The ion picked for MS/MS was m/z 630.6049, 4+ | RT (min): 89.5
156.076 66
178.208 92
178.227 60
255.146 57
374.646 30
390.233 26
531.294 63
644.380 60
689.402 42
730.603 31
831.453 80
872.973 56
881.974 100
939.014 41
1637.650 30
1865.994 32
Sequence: KIHLTENGIRVDIGDTIIYLVH (confidence 90%)
Molecular formula: C114H187N31O33; Theoretical neutral mass: 2518.3908 Da; Mass error: -0.1 ppm; Explained intensity: 56%; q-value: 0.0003; Organism: Homo sapiens; Residues whose order the peaks leave open: K1-D15, Y19-L20
Identified fragments: y1 = 156.076, y2 = 255.146, y4 = 531.294, y5 = 644.380, b15^2 = 831.453, b16-H2O^2 = 872.973, b16^2 = 881.974

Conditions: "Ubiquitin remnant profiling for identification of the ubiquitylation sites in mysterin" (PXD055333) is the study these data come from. The origin of the sample is Homo sapiens. The sample: strain: HEK293T; material: cells; genotype: mysterin RING finger and RZ finger mutant (H4014N/H4509A) overexpression; extract: K-ε-GG ubiquitin remnant peptide enrichment. The peptides come from proteins digested with trypsin. Setup: Orbitrap Fusion Lumos, HCD.